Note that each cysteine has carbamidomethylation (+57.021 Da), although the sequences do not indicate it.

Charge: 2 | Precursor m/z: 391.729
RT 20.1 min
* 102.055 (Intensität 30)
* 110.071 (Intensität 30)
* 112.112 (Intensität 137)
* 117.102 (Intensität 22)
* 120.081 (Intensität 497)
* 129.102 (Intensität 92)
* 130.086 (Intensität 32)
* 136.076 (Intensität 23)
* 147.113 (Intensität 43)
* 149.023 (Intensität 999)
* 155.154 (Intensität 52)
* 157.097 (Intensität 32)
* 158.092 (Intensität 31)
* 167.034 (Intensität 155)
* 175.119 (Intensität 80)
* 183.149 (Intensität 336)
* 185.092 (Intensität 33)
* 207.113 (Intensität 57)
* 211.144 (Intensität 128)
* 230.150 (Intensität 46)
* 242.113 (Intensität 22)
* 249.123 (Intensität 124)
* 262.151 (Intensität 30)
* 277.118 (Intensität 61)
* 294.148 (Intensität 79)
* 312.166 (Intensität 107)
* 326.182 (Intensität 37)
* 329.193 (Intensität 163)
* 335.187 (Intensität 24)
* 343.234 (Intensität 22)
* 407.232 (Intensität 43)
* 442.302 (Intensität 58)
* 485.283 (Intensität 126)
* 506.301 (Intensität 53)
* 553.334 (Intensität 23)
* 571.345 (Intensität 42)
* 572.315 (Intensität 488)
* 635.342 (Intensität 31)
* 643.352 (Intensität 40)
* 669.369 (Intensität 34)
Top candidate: [Delta:H(2)C(2)]-LASGVPGR
Assignment confidence: 80%
Neutral mass: 781.443 Da
Peaks accounted for: 175.119 is y1 | 329.193 is y3 | 485.283 is y5 | 572.315 is y6 | 643.352 is y7 | 211.144 is b2 | 158.092 is y1-NH3 | 312.166 is y3-NH3 | 112.112 is a1 | 183.149 is a2

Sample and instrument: The origin of the sample is Mus musculus. The sample: material: blood plasma. The peptides come from proteins digested with trypsin. The fragments were produced by HCD.